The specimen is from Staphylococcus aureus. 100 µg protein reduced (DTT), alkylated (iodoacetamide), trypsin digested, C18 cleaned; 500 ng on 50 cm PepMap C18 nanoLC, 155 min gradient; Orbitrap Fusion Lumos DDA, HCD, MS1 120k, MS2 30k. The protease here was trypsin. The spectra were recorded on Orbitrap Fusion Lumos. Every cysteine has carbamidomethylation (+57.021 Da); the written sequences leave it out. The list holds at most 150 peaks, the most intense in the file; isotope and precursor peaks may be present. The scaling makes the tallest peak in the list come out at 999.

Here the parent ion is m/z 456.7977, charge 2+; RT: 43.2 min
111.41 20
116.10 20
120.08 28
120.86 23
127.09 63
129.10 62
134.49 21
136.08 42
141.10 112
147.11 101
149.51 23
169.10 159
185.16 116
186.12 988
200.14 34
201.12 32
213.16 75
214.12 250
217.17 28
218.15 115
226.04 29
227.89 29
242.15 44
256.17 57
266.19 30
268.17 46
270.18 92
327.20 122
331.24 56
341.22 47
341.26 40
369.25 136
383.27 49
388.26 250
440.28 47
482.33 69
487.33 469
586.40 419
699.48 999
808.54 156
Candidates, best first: {"NVLVVGLAK": 0.99}
PTMs: none; Calculated mass: 911.5804 Da; Share of listed intensity explained: 80%; Cleavages seen: 7 of 8; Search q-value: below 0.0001; Order taken from the database: N1-V2
Fragment ions: 699.48 [y7]; 186.12 [a2]; 487.33 [y5]; 586.40 [y6]; 388.26 [y4]; 214.12 [b2]; 369.25 [int. LVVG]; 327.20 [b3]; 185.16 [int. VL-CO]; 218.15 [y2]; 147.11 [y1]; 270.18 [int. VGL]; 213.16 [int. VL]; 129.10 [y1-H2O]; 256.17 [int. VVG]; 331.24 [y3]; 242.15 [int. GLA]; 200.14 [y2-H2O]; 201.12 [y2-NH3]